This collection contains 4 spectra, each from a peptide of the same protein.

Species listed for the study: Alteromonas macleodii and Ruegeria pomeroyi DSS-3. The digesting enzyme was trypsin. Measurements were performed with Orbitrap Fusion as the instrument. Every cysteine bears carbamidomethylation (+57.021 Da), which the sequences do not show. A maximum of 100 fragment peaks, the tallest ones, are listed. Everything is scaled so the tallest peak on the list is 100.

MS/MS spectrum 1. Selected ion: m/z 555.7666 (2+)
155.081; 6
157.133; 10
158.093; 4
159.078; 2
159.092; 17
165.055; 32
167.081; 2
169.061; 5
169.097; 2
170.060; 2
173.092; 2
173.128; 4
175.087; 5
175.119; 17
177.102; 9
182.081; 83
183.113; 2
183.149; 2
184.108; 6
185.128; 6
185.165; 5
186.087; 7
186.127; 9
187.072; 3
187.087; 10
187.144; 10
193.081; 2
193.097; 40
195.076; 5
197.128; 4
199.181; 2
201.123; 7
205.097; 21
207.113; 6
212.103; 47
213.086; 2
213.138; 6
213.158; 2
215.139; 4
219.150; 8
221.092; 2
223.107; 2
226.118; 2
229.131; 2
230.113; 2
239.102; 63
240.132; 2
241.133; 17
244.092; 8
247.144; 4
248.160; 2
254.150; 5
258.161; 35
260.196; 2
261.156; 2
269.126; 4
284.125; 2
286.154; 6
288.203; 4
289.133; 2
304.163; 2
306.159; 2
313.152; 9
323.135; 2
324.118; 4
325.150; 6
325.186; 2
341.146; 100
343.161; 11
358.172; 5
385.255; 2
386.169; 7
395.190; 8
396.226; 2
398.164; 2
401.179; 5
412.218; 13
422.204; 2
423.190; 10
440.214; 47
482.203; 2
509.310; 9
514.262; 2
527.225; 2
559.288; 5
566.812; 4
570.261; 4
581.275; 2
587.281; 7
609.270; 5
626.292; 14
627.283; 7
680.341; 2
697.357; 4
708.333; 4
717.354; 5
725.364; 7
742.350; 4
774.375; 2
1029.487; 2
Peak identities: 182.081 [y(1)] | 239.102 [y(2)] | 386.169 [y(3)] | 286.154 [b(2)] | 626.292 [b(5)] | 725.364 [b(6)] | 221.092 [y(2)-H2O] | 609.270 [b(5)-NH3] | 708.333 [b(6)-NH3] | 258.161 [a(2)] | 304.163 [int. VFG] | 323.135 [int. PNE-H2O] | 325.150 [int. NEV-H2O] | 341.146 [int. PNE] | 343.161 [int. NEV] | 440.214 [int. VPNE] | 587.281 [int. PNEVF] | 159.092 [W immonium]
Ranking: {"WVPNEVFGY": 0.99}

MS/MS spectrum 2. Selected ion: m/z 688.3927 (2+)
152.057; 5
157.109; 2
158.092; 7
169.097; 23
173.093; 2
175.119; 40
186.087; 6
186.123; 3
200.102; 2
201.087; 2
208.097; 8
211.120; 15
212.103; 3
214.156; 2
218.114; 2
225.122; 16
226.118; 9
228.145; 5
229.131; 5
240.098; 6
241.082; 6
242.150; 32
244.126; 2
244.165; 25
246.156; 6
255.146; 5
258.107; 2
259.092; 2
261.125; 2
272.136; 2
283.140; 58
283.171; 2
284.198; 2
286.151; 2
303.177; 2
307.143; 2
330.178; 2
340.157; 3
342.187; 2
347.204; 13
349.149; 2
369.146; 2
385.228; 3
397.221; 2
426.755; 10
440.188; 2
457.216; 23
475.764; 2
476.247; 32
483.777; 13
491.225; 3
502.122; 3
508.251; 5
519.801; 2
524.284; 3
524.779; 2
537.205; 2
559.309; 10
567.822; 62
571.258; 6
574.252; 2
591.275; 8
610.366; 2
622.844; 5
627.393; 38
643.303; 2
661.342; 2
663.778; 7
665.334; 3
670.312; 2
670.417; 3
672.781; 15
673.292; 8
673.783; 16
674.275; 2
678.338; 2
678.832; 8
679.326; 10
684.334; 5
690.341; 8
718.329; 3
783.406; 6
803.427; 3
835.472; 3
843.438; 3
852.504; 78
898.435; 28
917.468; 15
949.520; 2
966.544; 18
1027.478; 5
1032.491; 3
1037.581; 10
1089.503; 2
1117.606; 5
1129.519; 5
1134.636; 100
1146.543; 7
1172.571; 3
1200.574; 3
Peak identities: 175.119 [y(1)] | 627.393 [y(6)] | 852.504 [y(8)] | 426.755 [y(8)²⁺] | 966.544 [y(9)] | 483.777 [y(9)²⁺] | 1037.581 [y(10)] | 1134.636 [y(11)] | 567.822 [y(11)²⁺] | 242.150 [b(2)] | 524.284 [b(5)] | 157.109 [y(1)-H2O] | 158.092 [y(1)-NH3] | 610.366 [y(6)-NH3] | 835.472 [y(8)-NH3] | 949.520 [y(9)-NH3] | 1117.606 [y(11)-NH3] | 559.309 [y(11)-NH3²⁺] | 225.122 [b(2)-NH3] | 214.156 [a(2)] | 169.097 [int. PA] | 186.087 [int. AN] | 212.103 [int. NP] | 226.118 [int. QP] | 283.140 [int. PAN] | 508.251 [int. PANPQ]
Ranking: {"LQPANPQPGGLKR": 0.99}
Likely interfering peptide: ARNDNLVDETAR (2+, m/z 687.34): 228.145 [b(2)] | 246.156 [y(2)] | 342.187 [b(3)] | 347.204 [y(3)] | 457.216 [b(4)] | 476.247 [y(4)] | 571.258 [b(5)] | 591.275 [y(5)] | 690.341 [y(6)] | 783.406 [b(7)] | 803.427 [y(7)] | 898.435 [b(8)] | 917.468 [y(8)] | 1027.478 [b(9)] | 1032.491 [y(9)] | 1146.543 [y(10)]

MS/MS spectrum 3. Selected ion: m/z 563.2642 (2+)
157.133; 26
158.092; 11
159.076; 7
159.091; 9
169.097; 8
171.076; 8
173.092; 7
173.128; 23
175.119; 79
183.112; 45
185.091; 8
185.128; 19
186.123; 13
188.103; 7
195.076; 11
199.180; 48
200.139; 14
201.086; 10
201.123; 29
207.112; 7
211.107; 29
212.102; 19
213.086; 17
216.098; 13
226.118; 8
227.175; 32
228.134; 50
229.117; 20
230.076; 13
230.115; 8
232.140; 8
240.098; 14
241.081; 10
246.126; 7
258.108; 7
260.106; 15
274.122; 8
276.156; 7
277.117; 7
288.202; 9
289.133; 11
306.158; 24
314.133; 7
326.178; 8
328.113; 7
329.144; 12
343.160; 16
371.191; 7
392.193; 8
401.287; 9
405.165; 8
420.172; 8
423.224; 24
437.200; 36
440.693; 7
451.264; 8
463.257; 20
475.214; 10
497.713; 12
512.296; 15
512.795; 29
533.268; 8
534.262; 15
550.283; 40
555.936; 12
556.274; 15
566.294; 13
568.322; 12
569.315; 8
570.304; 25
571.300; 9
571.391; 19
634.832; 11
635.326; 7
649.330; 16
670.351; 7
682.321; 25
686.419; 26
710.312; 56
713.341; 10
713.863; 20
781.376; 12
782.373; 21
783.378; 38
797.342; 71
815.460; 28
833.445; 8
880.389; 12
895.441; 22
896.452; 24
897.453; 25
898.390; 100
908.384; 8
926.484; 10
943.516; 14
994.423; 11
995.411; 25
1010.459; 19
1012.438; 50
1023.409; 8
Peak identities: 175.119 [y(1)] | 306.158 [y(2)] | 437.200 [y(3)] | 550.283 [y(4)] | 710.312 [y(5)] | 797.342 [y(6)] | 898.390 [y(7)] | 1012.438 [y(8)] | 228.134 [b(2)] | 158.092 [y(1)-NH3] | 289.133 [y(2)-NH3] | 420.172 [y(3)-NH3] | 880.389 [y(7)-H2O] | 440.693 [y(7)-H2O²⁺] | 994.423 [y(8)-H2O] | 995.411 [y(8)-NH3] | 497.713 [y(8)-H2O²⁺] | 211.107 [b(2)-NH3] | 200.139 [a(2)]
Ranking: {"LNTSCLMMR": 0.99}
Likely interfering peptide: IDNVMQFEK (2+, m/z 562.28): 229.117 [b(2)] | 276.156 [y(2)] | 343.160 [b(3)] | 423.224 [y(3)] | 682.321 [y(5)] | 1010.459 [y(8)]

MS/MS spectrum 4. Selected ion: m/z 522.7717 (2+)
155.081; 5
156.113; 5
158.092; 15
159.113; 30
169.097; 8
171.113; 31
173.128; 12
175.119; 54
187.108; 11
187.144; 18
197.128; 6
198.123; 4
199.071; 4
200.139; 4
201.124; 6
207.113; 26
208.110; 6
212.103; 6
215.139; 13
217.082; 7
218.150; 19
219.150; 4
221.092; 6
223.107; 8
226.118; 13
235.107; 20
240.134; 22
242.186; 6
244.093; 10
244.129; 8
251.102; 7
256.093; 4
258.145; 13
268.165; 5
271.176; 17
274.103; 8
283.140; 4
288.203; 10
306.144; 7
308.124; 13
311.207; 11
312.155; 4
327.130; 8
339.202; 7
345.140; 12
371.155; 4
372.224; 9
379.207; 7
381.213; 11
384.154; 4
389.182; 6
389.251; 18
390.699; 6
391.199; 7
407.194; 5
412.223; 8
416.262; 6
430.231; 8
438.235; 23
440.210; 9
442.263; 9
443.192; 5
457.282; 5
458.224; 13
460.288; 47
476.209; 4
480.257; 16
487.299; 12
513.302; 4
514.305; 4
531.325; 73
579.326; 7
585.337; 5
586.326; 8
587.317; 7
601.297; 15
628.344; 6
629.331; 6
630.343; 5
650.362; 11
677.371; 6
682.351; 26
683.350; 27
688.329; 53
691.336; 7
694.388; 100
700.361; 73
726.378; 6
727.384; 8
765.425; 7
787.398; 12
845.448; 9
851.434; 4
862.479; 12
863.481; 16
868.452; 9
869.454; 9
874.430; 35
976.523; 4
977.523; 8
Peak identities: 218.150 [y(2)] | 381.213 [y(3)] | 438.235 [y(4)] | 601.297 [y(5)] | 688.329 [y(6)] | 787.398 [y(7)] | 874.430 [y(8)] | 171.113 [b(2)] | 258.145 [b(3)] | 200.139 [y(2)-H2O] | 201.124 [y(2)-NH3] | 240.134 [b(3)-H2O] | 339.202 [b(4)-H2O] | 219.150 [y(2) isotope]
Ranking: {"GLSVSYGYAK": 0.99}
Likely interfering peptide: AGDTLKNPAYAATLR (3+, m/z 521.28): 175.119 [y(1)] | 244.093 [b(3)] | 288.203 [y(2)] | 345.140 [b(4)] | 389.251 [y(3)] | 458.224 [b(5)] | 460.288 [y(4)] | 531.325 [y(5)] | 694.388 [y(6)] | 700.361 [b(7)] | 765.425 [y(7)] | 862.479 [y(8)] | 868.452 [b(9)] | 976.523 [y(9)]

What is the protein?
PA14 domain-containing protein (SPO3611, Q5LMF2, Ruegeria pomeroyi).

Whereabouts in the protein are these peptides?
LQPANPQPGGLKR (27-39), GLSVSYGYAK (40-49), LNTSCLMMR (167-175), WVPNEVFGY (185-193).

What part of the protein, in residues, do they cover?
21%, that is 41 of 193 residues.